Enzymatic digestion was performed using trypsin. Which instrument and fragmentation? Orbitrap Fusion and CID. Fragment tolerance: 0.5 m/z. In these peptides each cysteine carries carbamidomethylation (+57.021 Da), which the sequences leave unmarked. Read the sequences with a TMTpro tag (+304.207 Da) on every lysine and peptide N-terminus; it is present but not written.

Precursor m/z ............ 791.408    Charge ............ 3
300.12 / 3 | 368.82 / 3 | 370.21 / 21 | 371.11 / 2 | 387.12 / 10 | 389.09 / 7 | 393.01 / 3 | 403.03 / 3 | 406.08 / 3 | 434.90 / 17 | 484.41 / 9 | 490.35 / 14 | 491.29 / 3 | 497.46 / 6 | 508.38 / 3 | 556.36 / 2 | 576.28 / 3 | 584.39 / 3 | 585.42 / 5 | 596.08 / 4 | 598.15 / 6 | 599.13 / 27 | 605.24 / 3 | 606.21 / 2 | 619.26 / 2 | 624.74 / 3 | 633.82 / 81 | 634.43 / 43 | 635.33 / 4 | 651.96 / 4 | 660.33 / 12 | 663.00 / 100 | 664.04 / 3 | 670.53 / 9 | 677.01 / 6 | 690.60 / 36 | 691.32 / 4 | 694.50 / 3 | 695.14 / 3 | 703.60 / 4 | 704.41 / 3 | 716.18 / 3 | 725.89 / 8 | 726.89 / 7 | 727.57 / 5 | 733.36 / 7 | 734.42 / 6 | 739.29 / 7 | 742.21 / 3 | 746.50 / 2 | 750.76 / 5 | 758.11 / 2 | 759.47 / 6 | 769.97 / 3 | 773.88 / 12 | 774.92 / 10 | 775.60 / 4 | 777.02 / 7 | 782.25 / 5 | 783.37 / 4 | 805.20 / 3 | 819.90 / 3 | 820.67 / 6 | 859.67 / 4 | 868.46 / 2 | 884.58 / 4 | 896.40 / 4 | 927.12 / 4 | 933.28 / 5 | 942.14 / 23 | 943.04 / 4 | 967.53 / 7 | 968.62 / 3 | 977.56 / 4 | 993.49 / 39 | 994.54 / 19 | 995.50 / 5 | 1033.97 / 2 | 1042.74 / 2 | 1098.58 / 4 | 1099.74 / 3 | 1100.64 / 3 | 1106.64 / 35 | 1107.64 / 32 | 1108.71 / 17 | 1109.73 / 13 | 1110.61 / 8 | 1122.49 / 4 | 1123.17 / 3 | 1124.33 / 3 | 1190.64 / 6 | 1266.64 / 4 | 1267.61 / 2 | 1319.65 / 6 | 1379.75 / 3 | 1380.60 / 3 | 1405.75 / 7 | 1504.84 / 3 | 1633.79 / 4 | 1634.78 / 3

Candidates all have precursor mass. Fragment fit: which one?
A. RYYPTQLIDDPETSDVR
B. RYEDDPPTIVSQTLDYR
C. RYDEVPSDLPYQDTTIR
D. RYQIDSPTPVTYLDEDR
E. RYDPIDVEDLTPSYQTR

C, RYDEVPSDLPYQDTTIR. Count the b and y ions that match: 7 for A, 8 for B, 29 for C, 9 for D and 8 for E.

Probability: 0.99
Peak identities: 370.21 -> b3(2+), 434.90 -> b4(2+), 484.41 -> b5(2+), 490.35 -> y4, 491.29 -> y4 isotope, 497.46 -> y8(2+), 605.24 -> y5, 633.82 -> b8(2+), 690.60 -> b9(2+), 703.60 -> y12(2+), 733.36 -> y6, 868.46 -> b4, 884.58 -> b12(2+), 896.40 -> y7, 942.14 -> b13(2+), 967.53 -> b5, 968.62 -> b5 isotope, 993.49 -> y8, 994.54 -> y8 isotope, 1106.64 -> y9, 1266.64 -> b8, 1267.61 -> b8 isotope, 1379.75 -> b9, 1380.60 -> b9 isotope, 1405.75 -> y12, 1504.84 -> y13, 1633.79 -> y14, 1634.78 -> y14 isotope